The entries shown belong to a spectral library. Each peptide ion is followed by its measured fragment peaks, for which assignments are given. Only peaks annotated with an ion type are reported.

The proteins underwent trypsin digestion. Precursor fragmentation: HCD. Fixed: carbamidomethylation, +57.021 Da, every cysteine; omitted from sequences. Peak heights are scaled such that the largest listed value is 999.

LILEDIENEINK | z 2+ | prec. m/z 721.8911
    m/z 199.18 (I 999) [a2]
    m/z 215.14 (I 101) [int. LE-CO]
    m/z 227.18 (I 567) [b2]
    m/z 243.13 (I 130) [int. LE]
    m/z 261.16 (I 180) [y2]
    m/z 340.26 (I 42) [b3]
    m/z 358.16 (I 155) [int. LED]
    m/z 373.13 (I 35) [int. ENE]
    m/z 374.24 (I 67) [y3]
    m/z 471.25 (I 79) [int. ILED]
    m/z 584.33 (I 49) [b5]
    m/z 600.30 (I 45) [y5-NH3]
    m/z 617.33 (I 138) [y5]
    m/z 746.37 (I 184) [y6]
    m/z 859.45 (I 133) [y7]
    m/z 956.46 (I 35) [y8-H2O]
    m/z 957.45 (I 53) [y8-NH3]
    m/z 974.48 (I 279) [y8]
    m/z 1085.52 (I 55) [y9-H2O]
    m/z 1103.52 (I 284) [y9]
    m/z 1216.61 (I 467) [y10]
Probability: 99%

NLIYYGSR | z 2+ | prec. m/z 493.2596
    m/z 136.08 (I 833) [imm. Y]
    m/z 175.12 (I 238) [y1]
    m/z 200.14 (I 999) [a2]
    m/z 228.13 (I 406) [b2]
    m/z 341.22 (I 218) [b3]
    m/z 482.23 (I 213) [y4]
    m/z 645.30 (I 693) [y5]
    m/z 758.39 (I 786) [y6]
Probability: 95%

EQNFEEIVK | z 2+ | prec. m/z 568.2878
    m/z 120.08 (I 427) [imm. F]
    m/z 129.10 (I 533) [y1-H2O]
    m/z 130.09 (I 514) [y1-NH3]
    m/z 147.11 (I 999) [y1]
    m/z 215.14 (I 77) [int. EI-CO]
    m/z 228.17 (I 80) [y2-H2O]
    m/z 234.12 (I 157) [int. NF-CO]
    m/z 240.10 (I 787) [b2-H2O]
    m/z 241.08 (I 112) [b2-NH3]
    m/z 243.14 (I 82) [int. EI]
    m/z 246.18 (I 570) [y2]
    m/z 258.11 (I 163) [b2]
    m/z 259.09 (I 148) [int. EE]
    m/z 262.12 (I 71) [int. NF]
    m/z 354.14 (I 426) [b3-H2O]
    m/z 359.26 (I 233) [y3]
    m/z 372.18 (I 162) [int. EEI]
    m/z 391.16 (I 132) [int. NFE]
    m/z 406.16 (I 193) [int. FEE]
    m/z 470.30 (I 113) [y4-H2O]
    m/z 488.31 (I 313) [y4]
    m/z 494.76 (I 68) [y8-H2O(2+)]
    m/z 501.21 (I 155) [b4-H2O]
    m/z 520.20 (I 269) [int. NFEE]
    m/z 599.34 (I 141) [y5-H2O]
    m/z 617.36 (I 635) [y5]
    m/z 631.24 (I 73) [b5-NH3]
    m/z 764.42 (I 407) [y6]
    m/z 861.44 (I 175) [y7-NH3]
    m/z 878.46 (I 710) [y7]
    m/z 989.49 (I 110) [y8-NH3]
Probability: 99%